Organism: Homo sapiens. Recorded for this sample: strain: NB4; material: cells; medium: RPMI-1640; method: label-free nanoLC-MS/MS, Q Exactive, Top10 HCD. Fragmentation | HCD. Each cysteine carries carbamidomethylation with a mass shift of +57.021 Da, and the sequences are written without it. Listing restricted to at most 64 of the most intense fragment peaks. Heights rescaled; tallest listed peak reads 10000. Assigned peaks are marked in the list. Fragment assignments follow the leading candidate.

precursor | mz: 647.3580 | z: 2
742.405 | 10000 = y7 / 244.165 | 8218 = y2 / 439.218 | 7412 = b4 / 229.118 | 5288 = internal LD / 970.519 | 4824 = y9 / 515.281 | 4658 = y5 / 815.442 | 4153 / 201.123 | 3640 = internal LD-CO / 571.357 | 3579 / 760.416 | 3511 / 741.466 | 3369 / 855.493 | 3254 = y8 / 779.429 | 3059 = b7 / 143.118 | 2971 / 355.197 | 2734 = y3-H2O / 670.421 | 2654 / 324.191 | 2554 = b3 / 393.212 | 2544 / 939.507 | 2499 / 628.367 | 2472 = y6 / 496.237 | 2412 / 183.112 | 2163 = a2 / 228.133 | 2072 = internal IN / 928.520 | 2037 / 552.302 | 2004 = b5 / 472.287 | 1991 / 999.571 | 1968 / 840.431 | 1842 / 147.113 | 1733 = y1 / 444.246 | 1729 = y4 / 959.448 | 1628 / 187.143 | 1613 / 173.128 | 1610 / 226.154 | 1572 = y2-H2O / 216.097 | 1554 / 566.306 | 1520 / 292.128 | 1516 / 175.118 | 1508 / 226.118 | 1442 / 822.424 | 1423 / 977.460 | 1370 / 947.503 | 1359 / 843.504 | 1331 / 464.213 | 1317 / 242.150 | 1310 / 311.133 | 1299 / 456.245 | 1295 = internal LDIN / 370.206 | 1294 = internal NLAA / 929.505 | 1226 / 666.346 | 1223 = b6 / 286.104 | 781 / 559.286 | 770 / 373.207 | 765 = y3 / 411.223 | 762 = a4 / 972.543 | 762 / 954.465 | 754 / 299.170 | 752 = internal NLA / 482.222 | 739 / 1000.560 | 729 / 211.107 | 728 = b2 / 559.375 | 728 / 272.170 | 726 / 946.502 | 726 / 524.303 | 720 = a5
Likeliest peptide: [Gln->pyro-Glu]-QVLDINLAAEPK (prob. 99%)
Modifications: cyclisation to pyroglutamate on the N-terminus
Chemical formula: C58H96N14O19
Calculated mass: 1292.6976 Da
Share of listed intensity explained: 54%
Bond coverage: 10 of 11
Protein: Heterogeneous nuclear ribonucleoproteins C1/C2 (HNRNPC, P07910)
Position in protein: 78-89
Precursor neutral mass: 1292.701 Da